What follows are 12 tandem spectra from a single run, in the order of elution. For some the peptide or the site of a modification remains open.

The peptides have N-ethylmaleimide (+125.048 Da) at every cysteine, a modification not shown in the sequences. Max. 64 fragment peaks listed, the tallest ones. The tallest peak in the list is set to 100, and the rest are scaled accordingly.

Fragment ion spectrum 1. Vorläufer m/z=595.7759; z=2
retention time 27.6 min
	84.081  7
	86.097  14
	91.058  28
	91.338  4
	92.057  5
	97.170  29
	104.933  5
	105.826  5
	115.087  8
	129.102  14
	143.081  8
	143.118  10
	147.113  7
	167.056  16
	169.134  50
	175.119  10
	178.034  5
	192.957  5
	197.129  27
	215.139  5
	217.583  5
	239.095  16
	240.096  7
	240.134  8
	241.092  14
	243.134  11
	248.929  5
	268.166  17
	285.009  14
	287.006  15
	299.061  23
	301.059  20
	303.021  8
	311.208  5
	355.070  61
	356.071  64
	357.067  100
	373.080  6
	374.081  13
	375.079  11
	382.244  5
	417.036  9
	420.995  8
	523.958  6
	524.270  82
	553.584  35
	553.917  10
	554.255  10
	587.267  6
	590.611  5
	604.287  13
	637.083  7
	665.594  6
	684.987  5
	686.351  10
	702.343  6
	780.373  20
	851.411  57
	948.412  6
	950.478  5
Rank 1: no confident match

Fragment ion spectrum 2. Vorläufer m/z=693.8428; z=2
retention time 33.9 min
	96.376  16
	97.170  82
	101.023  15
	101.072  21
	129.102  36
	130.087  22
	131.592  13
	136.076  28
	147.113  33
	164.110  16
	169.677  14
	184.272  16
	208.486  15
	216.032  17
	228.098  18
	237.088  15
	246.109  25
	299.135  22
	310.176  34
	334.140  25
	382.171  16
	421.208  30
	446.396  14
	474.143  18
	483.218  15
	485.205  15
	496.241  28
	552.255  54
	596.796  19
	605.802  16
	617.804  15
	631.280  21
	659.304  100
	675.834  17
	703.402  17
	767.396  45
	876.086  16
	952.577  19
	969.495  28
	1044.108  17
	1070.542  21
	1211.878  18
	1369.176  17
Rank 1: TGSATTTTATTM(ox)VK
Assignment confidence: good
Could also be: none close
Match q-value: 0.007
Fragment ions: y1 at 147.11 | y7 at 767.40 | y9 at 969.50 | y10 at 1070.54 | b3 at 246.11 | y1-H2O at 129.10 | y1-NH3 at 130.09 | y7-CH4SO at 703.40 | y12-H2O^2 at 605.80 | b3-H2O at 228.10 | b4-H2O at 299.14

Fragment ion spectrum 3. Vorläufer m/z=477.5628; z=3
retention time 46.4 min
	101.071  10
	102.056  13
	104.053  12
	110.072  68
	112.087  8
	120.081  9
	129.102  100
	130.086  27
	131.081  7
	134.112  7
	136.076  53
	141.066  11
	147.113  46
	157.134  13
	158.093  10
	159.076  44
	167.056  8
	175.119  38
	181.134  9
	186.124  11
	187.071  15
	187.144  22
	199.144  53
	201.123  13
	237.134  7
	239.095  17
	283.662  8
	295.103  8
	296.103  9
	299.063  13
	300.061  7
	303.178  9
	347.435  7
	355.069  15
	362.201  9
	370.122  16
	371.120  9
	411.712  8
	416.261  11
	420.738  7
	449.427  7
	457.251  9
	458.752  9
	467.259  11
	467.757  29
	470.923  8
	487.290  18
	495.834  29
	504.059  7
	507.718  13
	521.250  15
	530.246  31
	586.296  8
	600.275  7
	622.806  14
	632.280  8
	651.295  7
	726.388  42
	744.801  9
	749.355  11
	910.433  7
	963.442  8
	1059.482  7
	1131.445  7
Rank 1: no reliable match

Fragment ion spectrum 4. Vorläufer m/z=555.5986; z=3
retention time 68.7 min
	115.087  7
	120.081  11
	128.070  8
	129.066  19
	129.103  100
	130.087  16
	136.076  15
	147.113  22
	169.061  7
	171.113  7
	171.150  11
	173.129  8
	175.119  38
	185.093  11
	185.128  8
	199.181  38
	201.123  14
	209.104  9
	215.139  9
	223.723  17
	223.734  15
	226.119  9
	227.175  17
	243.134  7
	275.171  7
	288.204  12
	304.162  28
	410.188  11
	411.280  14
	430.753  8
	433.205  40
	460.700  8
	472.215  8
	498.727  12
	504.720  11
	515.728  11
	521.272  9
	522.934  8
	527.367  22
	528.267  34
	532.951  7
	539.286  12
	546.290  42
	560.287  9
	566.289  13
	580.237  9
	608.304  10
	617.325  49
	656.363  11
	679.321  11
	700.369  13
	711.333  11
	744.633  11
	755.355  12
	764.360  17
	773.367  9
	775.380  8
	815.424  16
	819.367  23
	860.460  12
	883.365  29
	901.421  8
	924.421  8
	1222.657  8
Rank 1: EGEKLSEQM(ox)ALEER
Assignment confidence: firm
Could also be: none close
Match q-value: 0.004
Fragment ions: y1 at 175.12 | y2 at 304.16 | y3 at 433.21 | y4 at 546.29 | y5 at 617.33 | y6 at 764.36 | b7 at 773.37 | b8 at 901.42 | b2-H2O at 169.06 | b5-H2O at 539.29 | b7-H2O at 755.36 | b9-H2O^2 at 515.73

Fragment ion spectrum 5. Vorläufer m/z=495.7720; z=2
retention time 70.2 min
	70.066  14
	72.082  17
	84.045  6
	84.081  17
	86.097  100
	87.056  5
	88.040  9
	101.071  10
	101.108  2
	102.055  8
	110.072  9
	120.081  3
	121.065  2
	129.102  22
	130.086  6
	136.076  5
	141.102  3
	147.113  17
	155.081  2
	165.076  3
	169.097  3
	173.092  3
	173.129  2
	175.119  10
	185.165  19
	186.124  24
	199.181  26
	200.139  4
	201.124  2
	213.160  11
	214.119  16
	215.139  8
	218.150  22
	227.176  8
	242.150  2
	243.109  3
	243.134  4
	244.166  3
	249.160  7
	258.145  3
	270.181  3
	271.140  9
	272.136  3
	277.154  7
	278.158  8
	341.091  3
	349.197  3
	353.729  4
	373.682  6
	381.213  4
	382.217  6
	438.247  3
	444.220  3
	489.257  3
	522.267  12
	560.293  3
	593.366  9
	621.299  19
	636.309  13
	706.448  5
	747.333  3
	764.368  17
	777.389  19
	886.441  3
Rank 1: ILQNPYSR
Assignment confidence: fair
Could also be: none close
Fragment ions: y1 at 175.12 | y4 at 522.27 | y5 at 636.31 | y6 at 764.37 | b2 at 227.18 | y6-H2O^2 at 373.68 | a2 at 199.18 | immonium P at 70.07 | immonium Q-NH3 at 84.05 | immonium L/I at 86.10 | immonium N at 87.06 | immonium Q at 101.07 | immonium Y at 136.08

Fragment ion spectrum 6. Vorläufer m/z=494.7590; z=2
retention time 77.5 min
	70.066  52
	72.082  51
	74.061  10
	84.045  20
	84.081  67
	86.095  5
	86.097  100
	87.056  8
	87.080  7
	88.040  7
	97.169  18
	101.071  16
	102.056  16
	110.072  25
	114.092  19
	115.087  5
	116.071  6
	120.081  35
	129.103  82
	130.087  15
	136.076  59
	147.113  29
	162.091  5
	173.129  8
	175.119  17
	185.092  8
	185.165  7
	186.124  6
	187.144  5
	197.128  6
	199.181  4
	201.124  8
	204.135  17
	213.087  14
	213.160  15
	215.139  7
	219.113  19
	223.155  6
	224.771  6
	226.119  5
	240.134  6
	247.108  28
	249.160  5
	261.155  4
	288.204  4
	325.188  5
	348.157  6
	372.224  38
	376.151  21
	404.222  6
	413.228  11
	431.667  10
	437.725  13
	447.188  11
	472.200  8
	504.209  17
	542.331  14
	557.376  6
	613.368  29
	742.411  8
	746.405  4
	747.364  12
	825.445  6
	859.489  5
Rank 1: no confident match

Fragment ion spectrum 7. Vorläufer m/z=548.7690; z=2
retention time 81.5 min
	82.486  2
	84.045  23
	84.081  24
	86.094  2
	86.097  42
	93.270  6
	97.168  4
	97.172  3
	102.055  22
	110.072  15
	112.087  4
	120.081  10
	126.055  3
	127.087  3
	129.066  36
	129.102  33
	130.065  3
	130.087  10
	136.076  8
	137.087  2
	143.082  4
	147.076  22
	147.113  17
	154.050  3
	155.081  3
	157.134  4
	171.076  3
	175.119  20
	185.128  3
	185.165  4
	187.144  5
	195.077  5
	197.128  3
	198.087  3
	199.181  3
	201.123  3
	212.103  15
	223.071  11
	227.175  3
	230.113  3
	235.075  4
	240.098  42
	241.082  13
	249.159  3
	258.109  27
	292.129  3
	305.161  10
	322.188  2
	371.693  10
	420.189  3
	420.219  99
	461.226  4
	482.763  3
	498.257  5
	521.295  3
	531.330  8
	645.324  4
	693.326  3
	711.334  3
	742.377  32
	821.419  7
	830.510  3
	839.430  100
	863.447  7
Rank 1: EQPPFSTYK
Assignment confidence: good
Could also be: none close
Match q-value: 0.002
Fragment ions: y1 at 147.11 | y4 at 498.26 | y5 at 645.32 | y6 at 742.38 | y6^2 at 371.69 | y7 at 839.43 | y7^2 at 420.22 | b2 at 258.11 | y1-H2O at 129.10 | y1-NH3 at 130.09 | y7-H2O at 821.42 | b2-H2O at 240.10 | b2-NH3 at 241.08 | a1 at 102.06 | a2 at 230.11 | PPFSTY internal at 693.33 | immonium E-H2O at 84.05 | immonium K-NH3 at 84.08 | immonium F at 120.08 | immonium Y at 136.08

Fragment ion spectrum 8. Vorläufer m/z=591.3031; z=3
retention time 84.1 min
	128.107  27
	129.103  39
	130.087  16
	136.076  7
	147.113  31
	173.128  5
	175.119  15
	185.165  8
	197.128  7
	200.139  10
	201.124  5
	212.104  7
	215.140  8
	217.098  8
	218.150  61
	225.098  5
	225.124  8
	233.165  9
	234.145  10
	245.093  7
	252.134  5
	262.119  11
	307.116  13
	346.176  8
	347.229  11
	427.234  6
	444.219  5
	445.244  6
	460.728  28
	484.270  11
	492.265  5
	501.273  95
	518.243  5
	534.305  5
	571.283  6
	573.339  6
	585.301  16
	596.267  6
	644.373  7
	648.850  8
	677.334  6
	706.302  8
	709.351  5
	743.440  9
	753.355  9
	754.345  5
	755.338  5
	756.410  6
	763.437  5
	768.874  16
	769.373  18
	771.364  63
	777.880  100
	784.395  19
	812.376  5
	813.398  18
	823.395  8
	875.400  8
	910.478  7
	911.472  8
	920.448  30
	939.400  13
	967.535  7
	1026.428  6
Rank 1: QRELEDVRDQLGDAK
Assignment confidence: good
Could also be: none close
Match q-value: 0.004
Fragment ions: y1 at 147.11 | y2 at 218.15 | y9^2 at 501.27 | b6 at 771.36 | b9^2 at 571.28 | b13^2 at 777.88 | b14^2 at 813.40 | y1-H2O at 129.10 | y1-NH3 at 130.09 | y2-H2O at 200.14 | y2-NH3 at 201.12 | y9-H2O^2 at 492.27 | b6-H2O at 753.36 | b6-NH3 at 754.35 | b13-H2O^2 at 768.87 | b13-NH3^2 at 769.37 | precursor-H2O^3 at 585.30

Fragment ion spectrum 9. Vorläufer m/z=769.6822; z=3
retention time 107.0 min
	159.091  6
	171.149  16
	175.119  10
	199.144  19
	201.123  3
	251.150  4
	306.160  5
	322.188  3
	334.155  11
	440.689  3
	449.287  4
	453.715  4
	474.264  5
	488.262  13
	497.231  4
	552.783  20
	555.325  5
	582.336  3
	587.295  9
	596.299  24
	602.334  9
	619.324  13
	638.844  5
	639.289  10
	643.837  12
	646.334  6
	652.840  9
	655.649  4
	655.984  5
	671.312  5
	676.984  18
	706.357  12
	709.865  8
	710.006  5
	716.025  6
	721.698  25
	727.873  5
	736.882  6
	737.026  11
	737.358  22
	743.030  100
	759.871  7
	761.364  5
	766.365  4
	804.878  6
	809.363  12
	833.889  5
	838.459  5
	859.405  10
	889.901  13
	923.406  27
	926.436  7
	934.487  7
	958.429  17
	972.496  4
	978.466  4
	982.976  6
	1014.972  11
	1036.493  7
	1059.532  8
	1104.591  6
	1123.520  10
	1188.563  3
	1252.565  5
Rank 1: unidentified

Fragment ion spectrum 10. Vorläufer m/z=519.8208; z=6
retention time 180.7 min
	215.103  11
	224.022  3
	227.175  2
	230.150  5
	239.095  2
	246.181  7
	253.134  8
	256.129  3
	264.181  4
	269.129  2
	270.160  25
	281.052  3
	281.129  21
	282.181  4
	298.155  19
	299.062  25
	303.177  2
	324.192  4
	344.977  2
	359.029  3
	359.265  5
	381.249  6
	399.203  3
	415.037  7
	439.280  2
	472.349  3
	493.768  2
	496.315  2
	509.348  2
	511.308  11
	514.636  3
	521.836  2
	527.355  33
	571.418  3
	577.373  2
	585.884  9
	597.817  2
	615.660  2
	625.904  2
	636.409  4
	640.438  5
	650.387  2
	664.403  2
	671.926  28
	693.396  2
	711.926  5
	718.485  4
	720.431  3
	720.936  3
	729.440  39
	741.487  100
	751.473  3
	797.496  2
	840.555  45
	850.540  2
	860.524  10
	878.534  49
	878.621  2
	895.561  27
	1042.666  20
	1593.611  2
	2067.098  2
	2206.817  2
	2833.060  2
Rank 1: none found

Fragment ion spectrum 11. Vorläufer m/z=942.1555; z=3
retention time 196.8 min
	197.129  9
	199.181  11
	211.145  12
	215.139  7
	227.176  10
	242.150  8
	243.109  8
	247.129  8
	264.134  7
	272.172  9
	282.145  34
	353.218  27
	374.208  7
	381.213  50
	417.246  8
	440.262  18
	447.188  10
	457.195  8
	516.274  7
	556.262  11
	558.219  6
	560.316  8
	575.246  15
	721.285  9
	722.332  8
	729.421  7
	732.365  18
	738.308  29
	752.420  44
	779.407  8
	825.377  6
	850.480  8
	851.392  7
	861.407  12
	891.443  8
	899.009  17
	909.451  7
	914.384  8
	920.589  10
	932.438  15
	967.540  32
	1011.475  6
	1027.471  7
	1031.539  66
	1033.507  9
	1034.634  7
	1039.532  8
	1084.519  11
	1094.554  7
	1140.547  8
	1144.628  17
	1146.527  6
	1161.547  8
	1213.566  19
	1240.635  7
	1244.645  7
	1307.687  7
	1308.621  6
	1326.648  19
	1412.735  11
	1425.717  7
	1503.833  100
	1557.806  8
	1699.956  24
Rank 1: none found

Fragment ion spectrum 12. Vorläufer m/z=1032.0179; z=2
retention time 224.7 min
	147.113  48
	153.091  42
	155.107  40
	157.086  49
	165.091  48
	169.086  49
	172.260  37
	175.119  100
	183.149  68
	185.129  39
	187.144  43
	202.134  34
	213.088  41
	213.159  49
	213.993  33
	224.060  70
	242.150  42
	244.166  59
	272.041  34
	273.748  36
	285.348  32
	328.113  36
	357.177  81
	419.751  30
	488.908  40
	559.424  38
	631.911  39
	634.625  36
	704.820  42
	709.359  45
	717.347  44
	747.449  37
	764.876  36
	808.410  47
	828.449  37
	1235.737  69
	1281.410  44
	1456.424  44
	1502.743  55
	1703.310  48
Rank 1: no peptide assigned

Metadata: Organism(s): Drosophila melanogaster. Sample conditions: strain: S2R+; material: cells; genotype: control knockdown (lacZ dsRNA). enzyme=trypsin. Which instrument and fragmentation? Q Exactive Plus and HCD.